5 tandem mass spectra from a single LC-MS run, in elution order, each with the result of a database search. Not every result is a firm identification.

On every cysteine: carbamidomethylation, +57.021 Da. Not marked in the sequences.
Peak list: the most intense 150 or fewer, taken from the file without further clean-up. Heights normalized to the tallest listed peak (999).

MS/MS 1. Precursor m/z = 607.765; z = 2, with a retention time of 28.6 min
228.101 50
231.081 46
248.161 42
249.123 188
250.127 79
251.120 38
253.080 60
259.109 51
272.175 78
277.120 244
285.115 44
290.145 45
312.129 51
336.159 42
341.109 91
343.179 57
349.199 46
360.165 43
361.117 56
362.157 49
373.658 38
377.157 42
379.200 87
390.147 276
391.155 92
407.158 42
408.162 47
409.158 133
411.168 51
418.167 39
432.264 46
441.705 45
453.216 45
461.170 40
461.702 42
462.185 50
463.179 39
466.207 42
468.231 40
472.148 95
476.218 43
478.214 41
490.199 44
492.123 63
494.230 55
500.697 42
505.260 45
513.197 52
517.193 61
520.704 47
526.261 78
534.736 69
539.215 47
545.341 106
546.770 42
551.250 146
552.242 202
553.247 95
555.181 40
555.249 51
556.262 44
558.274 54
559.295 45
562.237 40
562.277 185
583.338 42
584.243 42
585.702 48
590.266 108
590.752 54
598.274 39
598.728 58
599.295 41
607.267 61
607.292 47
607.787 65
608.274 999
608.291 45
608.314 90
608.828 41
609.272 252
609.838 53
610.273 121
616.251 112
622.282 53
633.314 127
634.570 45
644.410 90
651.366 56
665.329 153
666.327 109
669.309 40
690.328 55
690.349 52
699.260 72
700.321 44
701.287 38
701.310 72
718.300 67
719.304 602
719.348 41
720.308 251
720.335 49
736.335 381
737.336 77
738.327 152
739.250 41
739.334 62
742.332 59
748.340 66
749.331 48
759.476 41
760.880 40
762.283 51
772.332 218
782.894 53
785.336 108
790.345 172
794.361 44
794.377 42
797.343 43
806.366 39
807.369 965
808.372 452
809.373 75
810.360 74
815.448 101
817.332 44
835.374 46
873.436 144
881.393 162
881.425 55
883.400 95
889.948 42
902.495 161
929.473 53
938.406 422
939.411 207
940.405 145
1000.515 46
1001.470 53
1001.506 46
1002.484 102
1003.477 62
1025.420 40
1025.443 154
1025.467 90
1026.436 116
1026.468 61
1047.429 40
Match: EFMAQGGDMTK
Estimated confidence: near certain
Chemical formula: C50H79N13O18S2
Theoretical neutral mass: 1213.5107 Da
Fragment assignments:
mz,ion
248.161,y2
379.200,y3
494.230,y4
551.250,y5
736.335,y7
807.369,y8
938.406,y9
277.120,b2
408.162,b3
476.218,y4-H2O
590.266,y6-H2O
719.304,y7-NH3
790.345,y8-NH3
534.736,y10-NH3^2+
259.109,b2-H2O
390.147,b3-H2O
249.123,a2
361.117,internal GGDM
478.214,internal FMAQ
250.127,a2 M+1
720.308,y7-NH3 M+1
737.336,y7 M+1
808.372,y8 M+1
809.373,y8 M+2
939.411,y9 M+1
Probable co-eluting peptide: CNQNVYAAEEVAAAGKK, charge 3, m/z 608.30; its peaks: y6 545.341, b5 616.251, y7 644.410, y9 902.495

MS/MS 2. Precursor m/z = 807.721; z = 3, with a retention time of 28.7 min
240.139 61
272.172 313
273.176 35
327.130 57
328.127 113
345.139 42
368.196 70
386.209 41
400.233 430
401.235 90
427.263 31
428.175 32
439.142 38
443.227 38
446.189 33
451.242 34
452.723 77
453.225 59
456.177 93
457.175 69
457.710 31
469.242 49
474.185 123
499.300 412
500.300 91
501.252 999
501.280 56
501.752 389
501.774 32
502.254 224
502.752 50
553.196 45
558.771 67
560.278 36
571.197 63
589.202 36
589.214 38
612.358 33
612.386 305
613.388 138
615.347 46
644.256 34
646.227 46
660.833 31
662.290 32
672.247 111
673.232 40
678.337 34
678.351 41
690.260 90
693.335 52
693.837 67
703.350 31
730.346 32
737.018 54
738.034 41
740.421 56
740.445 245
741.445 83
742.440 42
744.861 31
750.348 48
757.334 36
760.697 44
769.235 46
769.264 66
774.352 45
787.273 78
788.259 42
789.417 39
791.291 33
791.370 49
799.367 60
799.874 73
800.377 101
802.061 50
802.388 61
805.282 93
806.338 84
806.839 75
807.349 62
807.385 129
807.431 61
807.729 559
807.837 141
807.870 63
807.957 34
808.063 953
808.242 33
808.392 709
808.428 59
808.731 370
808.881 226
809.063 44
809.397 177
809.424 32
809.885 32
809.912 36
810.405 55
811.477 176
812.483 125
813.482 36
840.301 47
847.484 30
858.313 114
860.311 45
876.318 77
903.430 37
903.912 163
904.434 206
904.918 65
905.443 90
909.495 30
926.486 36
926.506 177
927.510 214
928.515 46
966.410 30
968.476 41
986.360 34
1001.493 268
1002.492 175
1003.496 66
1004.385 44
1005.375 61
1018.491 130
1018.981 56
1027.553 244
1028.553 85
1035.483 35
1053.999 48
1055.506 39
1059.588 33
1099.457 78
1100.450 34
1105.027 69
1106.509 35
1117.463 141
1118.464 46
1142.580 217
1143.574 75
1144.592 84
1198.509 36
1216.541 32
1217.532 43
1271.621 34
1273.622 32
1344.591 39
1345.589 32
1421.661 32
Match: AAATATKPTFVDMDPPEHTQHR
Estimated confidence: very likely
Chemical formula: C104H161N31O34S
Theoretical neutral mass: 2420.1543 Da
Fragment assignments:
mz,ion
678.337,y5
904.434,y7
452.723,y7^2+
1001.493,y8
501.252,y8^2+
558.771,y9^2+
903.912,y15^2+
1018.491,y17^2+
1053.999,y18^2+
386.209,b5
615.347,b7
1059.588,b11
1055.506,b20^2+
1344.591,y11-H2O
368.196,b5-H2O
469.242,b6-H2O
799.367,b16-NH3^2+
802.061,parent-NH3^3+
807.729,parent^3+
453.225,y7^2+ M+1
501.752,y8^2+ M+1
502.254,y8^2+ M+2
502.752,y8^2+ M+3
799.874,b16-NH3^2+ M+1
800.377,b16-NH3^2+ M+2
905.443,y7 M+1
1002.492,y8 M+1
1003.496,y8 M+2
1345.589,y11-H2O M+1

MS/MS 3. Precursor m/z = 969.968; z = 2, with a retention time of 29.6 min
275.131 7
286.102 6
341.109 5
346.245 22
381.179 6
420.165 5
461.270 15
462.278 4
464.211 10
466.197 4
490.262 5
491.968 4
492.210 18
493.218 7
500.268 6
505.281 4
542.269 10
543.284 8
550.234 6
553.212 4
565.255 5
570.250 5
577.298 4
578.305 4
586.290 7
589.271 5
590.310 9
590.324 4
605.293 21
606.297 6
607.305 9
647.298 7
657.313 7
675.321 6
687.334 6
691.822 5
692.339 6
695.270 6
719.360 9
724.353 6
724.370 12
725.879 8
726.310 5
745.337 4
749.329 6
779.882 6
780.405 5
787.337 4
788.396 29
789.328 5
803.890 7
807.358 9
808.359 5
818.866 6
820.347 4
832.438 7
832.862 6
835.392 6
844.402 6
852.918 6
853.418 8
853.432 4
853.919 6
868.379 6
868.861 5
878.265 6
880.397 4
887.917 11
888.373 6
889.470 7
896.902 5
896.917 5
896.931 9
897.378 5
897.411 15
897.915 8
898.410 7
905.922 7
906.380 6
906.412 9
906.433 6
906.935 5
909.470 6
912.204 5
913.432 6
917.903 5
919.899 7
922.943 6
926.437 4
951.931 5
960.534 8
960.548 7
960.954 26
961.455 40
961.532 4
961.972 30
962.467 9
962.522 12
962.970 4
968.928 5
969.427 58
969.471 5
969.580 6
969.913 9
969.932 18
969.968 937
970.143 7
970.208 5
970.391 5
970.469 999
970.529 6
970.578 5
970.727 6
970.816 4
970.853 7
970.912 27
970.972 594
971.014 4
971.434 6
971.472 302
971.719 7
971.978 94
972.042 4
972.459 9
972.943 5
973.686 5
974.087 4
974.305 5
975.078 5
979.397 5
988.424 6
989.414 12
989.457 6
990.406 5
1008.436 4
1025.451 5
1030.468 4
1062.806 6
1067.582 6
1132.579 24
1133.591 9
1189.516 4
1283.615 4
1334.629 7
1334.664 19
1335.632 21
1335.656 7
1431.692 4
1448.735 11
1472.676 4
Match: SFEQISDGDKLEEDKAK
Estimated confidence: near certain
Chemical formula: C82H131N21O33
Theoretical neutral mass: 1937.9218 Da
Fragment assignments:
mz,ion
346.245,y3
461.270,y4
590.310,y5
719.360,y6
832.438,y7
960.534,y8
1132.579,y10
1334.629,y12
724.370,y13^2+
788.396,y14^2+
852.918,y15^2+
926.437,y16^2+
492.210,b4
605.293,b5
807.358,b7
979.397,b9
675.321,b12^2+
896.917,b16^2+
779.882,y14-NH3^2+
844.402,y15-NH3^2+
789.328,b7-H2O
887.917,b16-H2O^2+
464.211,a4
577.298,a5
960.954,parent-H2O^2+
961.455,parent-NH3^2+
969.968,parent^2+
500.268,internal KLEE
493.218,b4 M+1
606.297,b5 M+1
808.359,b7 M+1
853.418,y15^2+ M+1
853.919,y15^2+ M+2
1133.591,y10 M+1

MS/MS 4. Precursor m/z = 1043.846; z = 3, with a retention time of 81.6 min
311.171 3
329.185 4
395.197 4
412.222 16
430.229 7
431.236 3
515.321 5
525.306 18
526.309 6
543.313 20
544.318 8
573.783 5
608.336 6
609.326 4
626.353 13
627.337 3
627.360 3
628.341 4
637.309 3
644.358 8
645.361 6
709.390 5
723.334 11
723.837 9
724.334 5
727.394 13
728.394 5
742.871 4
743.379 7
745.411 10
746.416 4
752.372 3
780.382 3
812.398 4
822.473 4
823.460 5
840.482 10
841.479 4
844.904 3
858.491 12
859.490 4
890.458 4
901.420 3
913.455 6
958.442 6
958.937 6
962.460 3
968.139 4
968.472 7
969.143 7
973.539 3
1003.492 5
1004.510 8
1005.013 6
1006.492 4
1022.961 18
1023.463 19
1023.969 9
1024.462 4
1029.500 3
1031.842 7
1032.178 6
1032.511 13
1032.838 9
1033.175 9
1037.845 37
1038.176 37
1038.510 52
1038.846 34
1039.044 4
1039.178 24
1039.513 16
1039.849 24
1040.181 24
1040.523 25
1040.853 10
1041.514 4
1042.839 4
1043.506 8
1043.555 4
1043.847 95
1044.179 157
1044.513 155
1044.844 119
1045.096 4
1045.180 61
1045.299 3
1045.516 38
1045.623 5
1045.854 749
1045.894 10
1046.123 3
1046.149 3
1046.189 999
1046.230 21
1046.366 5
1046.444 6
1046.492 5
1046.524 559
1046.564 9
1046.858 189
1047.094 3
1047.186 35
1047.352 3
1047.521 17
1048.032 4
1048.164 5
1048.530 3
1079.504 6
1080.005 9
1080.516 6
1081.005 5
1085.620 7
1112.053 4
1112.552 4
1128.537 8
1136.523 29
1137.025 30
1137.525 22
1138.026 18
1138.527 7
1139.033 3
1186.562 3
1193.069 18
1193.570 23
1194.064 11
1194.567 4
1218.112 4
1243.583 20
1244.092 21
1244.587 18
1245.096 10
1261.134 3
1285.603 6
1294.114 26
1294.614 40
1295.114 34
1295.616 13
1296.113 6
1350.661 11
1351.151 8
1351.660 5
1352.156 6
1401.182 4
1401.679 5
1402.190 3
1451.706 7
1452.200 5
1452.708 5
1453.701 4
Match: INTTLTTLNFCDNRIGDEGAQHIADALR
Estimated confidence: toss-up
Fragment assignments:
mz,ion
1079.504,y19^2+
1136.523,y20^2+
1193.069,y21^2+
1243.583,y22^2+
1294.114,y23^2+
1350.661,y24^2+
1401.182,y25^2+
1451.706,y26^2+
968.139,y26^3+
329.185,b3
430.229,b4
543.313,b5
644.358,b6
745.411,b7
858.491,b8
1285.603,y23-NH3^2+
311.171,b3-H2O
412.222,b4-H2O
525.306,b5-H2O
626.353,b6-H2O
627.337,b6-NH3
727.394,b7-H2O
840.482,b8-H2O
515.321,a5
1037.845,parent-H2O^3+
1043.847,parent^3+
431.236,b4 M+1
526.309,b5-H2O M+1
544.318,b5 M+1
627.360,b6-H2O M+1
645.361,b6 M+1
728.394,b7-H2O M+1
746.416,b7 M+1
841.479,b8-H2O M+1
859.490,b8 M+1
968.472,y26^3+ M+1
1038.176,parent-H2O^3+ M+1
1038.510,parent-H2O^3+ M+2
1038.846,parent-H2O^3+ M+3
1044.179,parent^3+ M+1
1044.513,parent^3+ M+2
1044.844,parent^3+ M+3
1080.005,y19^2+ M+1
1080.516,y19^2+ M+2
1137.025,y20^2+ M+1
1137.525,y20^2+ M+2
1138.026,y20^2+ M+3
1193.570,y21^2+ M+1
1194.064,y21^2+ M+2
1194.567,y21^2+ M+3
1244.092,y22^2+ M+1
1244.587,y22^2+ M+2
1245.096,y22^2+ M+3
1294.614,y23^2+ M+1
1295.114,y23^2+ M+2
1295.616,y23^2+ M+3
1351.151,y24^2+ M+1
1351.660,y24^2+ M+2
1352.156,y24^2+ M+3
1401.679,y25^2+ M+1
1402.190,y25^2+ M+2
1452.200,y26^2+ M+1
1452.708,y26^2+ M+2

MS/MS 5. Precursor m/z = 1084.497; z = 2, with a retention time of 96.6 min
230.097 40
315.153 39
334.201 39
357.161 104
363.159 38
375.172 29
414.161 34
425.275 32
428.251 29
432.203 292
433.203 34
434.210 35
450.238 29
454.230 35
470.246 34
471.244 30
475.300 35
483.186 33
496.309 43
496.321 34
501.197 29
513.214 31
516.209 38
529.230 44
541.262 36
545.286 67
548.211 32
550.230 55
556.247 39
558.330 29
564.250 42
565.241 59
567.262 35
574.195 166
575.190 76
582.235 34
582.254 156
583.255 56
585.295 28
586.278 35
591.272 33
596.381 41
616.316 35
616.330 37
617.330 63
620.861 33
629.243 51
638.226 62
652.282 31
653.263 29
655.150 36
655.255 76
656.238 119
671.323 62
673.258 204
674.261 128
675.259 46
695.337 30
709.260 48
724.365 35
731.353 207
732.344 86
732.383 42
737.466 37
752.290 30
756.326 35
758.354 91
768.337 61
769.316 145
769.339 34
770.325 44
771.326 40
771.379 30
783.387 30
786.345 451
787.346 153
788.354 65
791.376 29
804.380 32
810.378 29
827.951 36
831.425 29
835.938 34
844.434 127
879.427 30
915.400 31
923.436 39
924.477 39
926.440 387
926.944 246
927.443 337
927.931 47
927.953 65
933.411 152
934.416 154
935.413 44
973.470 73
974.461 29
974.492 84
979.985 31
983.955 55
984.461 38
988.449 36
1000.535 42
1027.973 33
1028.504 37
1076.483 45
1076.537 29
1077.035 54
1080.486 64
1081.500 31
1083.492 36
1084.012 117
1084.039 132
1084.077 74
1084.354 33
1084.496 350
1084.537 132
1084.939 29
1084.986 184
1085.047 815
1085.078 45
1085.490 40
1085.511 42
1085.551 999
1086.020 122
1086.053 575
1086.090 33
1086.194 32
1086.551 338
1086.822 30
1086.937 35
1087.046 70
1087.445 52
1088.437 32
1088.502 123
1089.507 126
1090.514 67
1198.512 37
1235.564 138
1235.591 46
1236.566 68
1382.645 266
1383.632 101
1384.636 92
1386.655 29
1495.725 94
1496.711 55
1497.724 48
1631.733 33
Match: DSNPCVIFFDEIDALCPR
Estimated confidence: near certain
Chemical formula: C94H142N24O31S2
Theoretical neutral mass: 2166.9714 Da
Fragment assignments:
mz,ion
432.203,y3
545.286,y4
616.330,y5
731.353,y6
844.434,y7
973.470,y8
1088.502,y9
1235.564,y10
1382.645,y11
1495.725,y12
926.440,y15^2+
414.161,b4
574.195,b5
673.258,b6
786.345,b7
933.411,b8
1080.486,b9
974.461,y16-H2O^2+
655.255,b6-H2O
656.238,b6-NH3
768.337,b7-H2O
769.316,b7-NH3
915.400,b8-H2O
758.354,a7
1084.496,parent^2+
357.161,internal PCV
470.246,internal PCVI
433.203,y3 M+1
674.261,b6 M+1
675.259,b6 M+2
769.339,b7-H2O M+1
770.325,b7-NH3 M+1
771.326,b7-NH3 M+2
787.346,b7 M+1
788.354,b7 M+2
926.944,y15^2+ M+1
927.443,y15^2+ M+2
927.953,y15^2+ M+3
934.416,b8 M+1
935.413,b8 M+2
1089.507,y9 M+1
1090.514,y9 M+2
1236.566,y10 M+1

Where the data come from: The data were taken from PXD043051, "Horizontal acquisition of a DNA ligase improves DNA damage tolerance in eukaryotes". The sample was sourced from Adineta vaga. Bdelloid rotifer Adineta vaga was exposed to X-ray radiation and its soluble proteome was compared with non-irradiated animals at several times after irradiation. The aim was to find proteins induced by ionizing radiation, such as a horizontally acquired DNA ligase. Recorded for this sample: material: whole animal soluble protein extract. Proteins were digested with trypsin. Tandem mass spectra were obtained on timsTOF Pro.